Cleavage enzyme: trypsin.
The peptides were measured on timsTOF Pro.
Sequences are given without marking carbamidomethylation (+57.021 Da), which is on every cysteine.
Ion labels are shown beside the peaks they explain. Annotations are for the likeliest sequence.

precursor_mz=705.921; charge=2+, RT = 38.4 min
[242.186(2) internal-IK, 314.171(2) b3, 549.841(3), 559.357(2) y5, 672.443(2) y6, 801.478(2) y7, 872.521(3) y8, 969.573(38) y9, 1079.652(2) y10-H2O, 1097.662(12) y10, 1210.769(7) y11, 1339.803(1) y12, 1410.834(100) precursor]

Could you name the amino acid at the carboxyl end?
Arginine, symbol R.

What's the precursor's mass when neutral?
Applying (m/z − 1.00728) × 2 yields 1409.827 Da.

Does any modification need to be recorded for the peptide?
No.

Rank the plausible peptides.
AEIKPAEISAILR, probability 0.99

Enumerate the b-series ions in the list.
b3.

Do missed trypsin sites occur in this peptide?
No missed sites.

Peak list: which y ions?
y5, y6, y7, y8, y9, y10, y11 and y12.